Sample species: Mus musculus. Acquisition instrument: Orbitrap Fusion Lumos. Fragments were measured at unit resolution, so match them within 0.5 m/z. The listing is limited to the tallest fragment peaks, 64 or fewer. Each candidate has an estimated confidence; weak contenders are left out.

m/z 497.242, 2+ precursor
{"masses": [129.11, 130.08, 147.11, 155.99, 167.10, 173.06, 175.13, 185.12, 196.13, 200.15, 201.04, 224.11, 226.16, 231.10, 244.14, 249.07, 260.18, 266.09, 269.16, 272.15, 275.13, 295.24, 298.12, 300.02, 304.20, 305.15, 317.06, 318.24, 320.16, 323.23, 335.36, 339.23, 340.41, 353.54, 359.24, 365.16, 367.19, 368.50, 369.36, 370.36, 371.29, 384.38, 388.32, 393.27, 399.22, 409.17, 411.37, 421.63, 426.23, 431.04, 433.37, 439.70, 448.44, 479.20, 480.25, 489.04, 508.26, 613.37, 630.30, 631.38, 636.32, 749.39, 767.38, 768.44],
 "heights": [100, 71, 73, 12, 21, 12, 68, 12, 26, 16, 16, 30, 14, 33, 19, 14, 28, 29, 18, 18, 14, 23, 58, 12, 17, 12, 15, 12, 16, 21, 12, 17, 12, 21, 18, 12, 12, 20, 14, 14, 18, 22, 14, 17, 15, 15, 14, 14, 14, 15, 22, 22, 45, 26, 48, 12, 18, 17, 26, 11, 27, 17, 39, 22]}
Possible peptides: {"KHSS(ph)DVLK": "75%", "KHS(ph)SDVLK": "25%"}
Source protein: Ras-specific guanine nucleotide-releasing factor 1 (Rasgrf1, P27671) | Location: 820-827 | Organism: Mus musculus
Fragment matches (best match):
- 129.11: y1-18
- 147.11: y1
- 448.44: prec-98^2
- 767.38: y7-98
- 266.09: b2
- 260.18: y2
- 636.32: b6-98
- 630.30: y6-98
- 433.37: y7^2
- 768.44: y7-98+i
- 359.24: y3
- 749.39: b7-98
- 249.07: b2-17
- 631.38: y6-98+i